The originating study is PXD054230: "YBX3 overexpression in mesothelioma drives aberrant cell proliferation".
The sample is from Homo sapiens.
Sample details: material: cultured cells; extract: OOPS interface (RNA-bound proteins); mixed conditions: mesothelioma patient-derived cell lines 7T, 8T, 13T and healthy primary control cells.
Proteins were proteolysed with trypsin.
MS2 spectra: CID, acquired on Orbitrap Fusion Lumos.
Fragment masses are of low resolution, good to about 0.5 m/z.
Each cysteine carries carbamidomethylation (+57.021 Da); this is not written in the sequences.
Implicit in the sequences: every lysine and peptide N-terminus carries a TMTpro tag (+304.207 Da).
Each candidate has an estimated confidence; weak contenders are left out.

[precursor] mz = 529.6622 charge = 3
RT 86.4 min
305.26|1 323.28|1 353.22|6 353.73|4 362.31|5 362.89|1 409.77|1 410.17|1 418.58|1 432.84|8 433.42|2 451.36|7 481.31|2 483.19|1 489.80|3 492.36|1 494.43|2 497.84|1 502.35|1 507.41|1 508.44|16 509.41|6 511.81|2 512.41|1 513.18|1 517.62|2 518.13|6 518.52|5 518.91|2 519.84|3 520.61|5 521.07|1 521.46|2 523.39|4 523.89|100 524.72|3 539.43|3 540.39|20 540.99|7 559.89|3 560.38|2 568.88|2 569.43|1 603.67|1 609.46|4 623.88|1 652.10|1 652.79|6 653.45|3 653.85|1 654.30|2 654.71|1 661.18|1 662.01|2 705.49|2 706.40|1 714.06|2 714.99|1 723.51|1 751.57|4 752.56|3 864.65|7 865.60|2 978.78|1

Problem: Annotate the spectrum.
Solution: 451.36 -> y1, 508.44 -> y2, 609.46 -> y3, 362.31 -> y4^2, 751.57 -> b4, 864.65 -> b5, 432.84 -> b5^2, 540.39 -> b7^2, 559.89 -> b8-18^2, 523.89 -> precursor-18^3, 509.41 -> y2 isotope, 752.56 -> b4 isotope, 865.60 -> b5 isotope

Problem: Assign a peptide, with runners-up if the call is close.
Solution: ILGYINTGK
ID confidence: very high, 99%

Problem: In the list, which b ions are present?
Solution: b4, b5 and b7.

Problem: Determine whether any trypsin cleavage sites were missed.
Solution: There are none.